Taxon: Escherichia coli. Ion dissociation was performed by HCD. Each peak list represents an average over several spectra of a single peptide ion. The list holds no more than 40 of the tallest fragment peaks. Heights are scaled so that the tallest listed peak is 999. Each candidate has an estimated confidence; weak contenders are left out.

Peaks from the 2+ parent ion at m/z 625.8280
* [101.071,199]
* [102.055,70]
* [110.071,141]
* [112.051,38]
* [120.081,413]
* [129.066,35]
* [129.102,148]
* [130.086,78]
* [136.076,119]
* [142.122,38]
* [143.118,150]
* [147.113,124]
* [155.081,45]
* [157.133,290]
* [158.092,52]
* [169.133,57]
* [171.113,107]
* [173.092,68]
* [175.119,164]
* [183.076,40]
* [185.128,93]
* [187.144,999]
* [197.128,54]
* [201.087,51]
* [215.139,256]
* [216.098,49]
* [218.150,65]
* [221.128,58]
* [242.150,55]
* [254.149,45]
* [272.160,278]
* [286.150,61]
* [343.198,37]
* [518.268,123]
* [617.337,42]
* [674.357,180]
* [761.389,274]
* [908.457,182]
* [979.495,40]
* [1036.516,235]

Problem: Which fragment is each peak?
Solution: 175.119 [y1], 518.268 [y4], 617.337 [y5], 674.357 [y6], 761.389 [y7], 908.457 [y8], 979.495 [y9], 1036.516 [y10], 215.139 [b2], 272.160 [b3], 343.198 [b4], 158.092 [y1-NH3], 286.150 [y2-NH3], 197.128 [b2-H2O], 254.149 [b3-H2O], 187.144 [a2], 129.066 [int(GA)], 143.118 [int(LG-CO)], 171.113 [int(LG)], 216.098 [int(SQ)], 242.150 [int(LGA)], 101.071 [immonium Q], 120.081 [immonium F]

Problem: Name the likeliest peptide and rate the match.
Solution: TLGAFSGVSQQR [99%]

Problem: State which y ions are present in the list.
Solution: y1, y4, y5, y6, y7, y8, y9 and y10.